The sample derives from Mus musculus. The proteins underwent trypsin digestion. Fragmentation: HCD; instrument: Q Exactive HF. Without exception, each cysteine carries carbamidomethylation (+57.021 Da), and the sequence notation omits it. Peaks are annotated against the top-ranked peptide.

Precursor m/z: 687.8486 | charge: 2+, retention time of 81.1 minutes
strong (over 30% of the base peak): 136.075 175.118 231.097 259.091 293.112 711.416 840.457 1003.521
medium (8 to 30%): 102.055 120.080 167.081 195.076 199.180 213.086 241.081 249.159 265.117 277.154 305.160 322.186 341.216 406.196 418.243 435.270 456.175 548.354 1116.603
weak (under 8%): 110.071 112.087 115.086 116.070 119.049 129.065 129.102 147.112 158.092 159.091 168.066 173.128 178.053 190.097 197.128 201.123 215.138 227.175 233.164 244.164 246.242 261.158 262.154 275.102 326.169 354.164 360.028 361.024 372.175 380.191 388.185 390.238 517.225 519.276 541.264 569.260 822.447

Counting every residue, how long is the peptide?
Peptide length = 10 residues.

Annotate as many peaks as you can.
175.118	y1+
322.186	y2+
435.270	y3+
548.354	y4+
711.416	y5+
840.457	y6+
1003.521	y7+
1116.603	y8+
259.091	b2+
372.175	b3+
158.092	y1-NH3+
305.160	y2-NH3+
418.243	y3-NH3+
822.447	y6-H2O+
241.081	b2-H2O+
354.164	b3-H2O+
517.225	b4-H2O+
102.055	a1+
231.097	a2+
199.180	int(II-CO)
227.175	int(II)
233.164	int(IF-CO)
249.159	int(IY-CO)
261.158	int(IF)
265.117	int(YE-CO)
275.102	int(YE-H2O)
277.154	int(IY)
293.112	int(YE)
388.185	int(EIY-H2O)
390.238	int(YII)
406.196	int(EIY)
456.175	int(YEY)
519.276	int(EYII)
569.260	int(IYEY)
112.087	imm(R-NH3)
120.080	imm(F)
136.075	imm(Y)

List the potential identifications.
EEIYEYIIFR
Certainty: very high, 99%
Other possibilities: none close